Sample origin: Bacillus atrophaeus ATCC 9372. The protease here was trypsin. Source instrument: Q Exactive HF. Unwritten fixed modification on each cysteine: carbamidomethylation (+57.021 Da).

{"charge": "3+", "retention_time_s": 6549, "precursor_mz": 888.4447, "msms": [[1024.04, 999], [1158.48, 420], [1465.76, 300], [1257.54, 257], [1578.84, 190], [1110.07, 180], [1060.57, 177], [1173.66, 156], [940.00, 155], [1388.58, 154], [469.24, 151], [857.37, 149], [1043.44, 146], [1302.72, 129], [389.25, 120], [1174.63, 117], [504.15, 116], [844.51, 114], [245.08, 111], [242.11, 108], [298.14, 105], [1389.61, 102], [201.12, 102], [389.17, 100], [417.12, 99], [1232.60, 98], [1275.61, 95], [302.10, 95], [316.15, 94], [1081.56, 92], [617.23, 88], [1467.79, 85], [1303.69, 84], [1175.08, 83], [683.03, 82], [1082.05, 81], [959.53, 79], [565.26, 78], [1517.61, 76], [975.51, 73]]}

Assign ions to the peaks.
b2+ (201.12), int(DE) (245.08), b3-H2O+ (298.14), int(DEG) (302.10), b3+ (316.15), y3+ (389.25), int(DEGD) (417.12), int(PASNV) (469.24), b6+ (617.23), y7+ (844.51), y16++ (940.00), y8+ (959.53), y17++ (975.51), y18++ (1024.04), y9+ (1060.57), y19++ (1081.56), y20++ (1110.07), y10+ (1173.66), y23++ (1275.61), y11+ (1302.72), y12+ (1465.76), y13+ (1578.84)

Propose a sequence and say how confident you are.
ISDEGDPASNVIYELTDNNKVTIR 0.99
Likely also present: TSAEMVDWYEEMASK/2 at m/z 888.88, with y5+ (565.26), y7+ (857.37), y8+ (1043.44), y9+ (1158.48), y10+ (1257.54), y11+ (1388.58)